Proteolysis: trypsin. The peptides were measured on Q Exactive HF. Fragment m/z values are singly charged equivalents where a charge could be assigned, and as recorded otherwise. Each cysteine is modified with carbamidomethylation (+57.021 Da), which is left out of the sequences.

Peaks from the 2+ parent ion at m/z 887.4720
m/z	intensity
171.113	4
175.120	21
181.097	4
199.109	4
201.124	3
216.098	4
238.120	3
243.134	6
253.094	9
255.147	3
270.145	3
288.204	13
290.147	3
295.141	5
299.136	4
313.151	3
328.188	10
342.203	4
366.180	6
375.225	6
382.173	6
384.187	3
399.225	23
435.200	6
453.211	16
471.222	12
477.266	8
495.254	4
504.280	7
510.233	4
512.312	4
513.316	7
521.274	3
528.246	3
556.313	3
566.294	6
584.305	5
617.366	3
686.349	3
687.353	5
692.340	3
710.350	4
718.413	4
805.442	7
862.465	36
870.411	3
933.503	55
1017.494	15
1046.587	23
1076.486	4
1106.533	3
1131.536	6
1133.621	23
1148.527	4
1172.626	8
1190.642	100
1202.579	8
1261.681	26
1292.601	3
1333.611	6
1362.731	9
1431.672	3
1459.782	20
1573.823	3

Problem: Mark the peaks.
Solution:
m/z 175.120: y1
m/z 290.147: y2
m/z 504.280: y4
m/z 617.366: y5
m/z 718.413: y6
m/z 805.442: y7
m/z 862.465: y8
m/z 933.503: y9
m/z 1046.587: y10
m/z 1133.621: y11
m/z 1190.642: y12
m/z 1261.681: y13
m/z 1362.731: y14
m/z 1459.782: y15
m/z 1573.823: y17
m/z 201.124: b2
m/z 584.305: b7
m/z 1172.626: y12-H2O
m/z 495.254: b6-H2O
m/z 566.294: b7-H2O
m/z 710.350: b9-H2O
m/z 556.313: a7
m/z 171.113: internal-PT-CO
m/z 181.097: internal-PT-H2O
m/z 199.109: internal-PT
m/z 216.098: internal-AGS
m/z 270.145: internal-PTA
m/z 299.136: internal-SGGP
m/z 313.151: internal-GGPT

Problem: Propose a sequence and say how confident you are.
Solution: ISGGPTAGSIAGSTLTLDR (99%)

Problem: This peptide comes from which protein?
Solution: N-acetylglucosamine-6-phosphate deacetylase (nagA, A0ABY3Z079), residues 314 to 332.

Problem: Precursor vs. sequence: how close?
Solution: Taking 887.4707 as the calculated m/z, the error equals +1.5 ppm.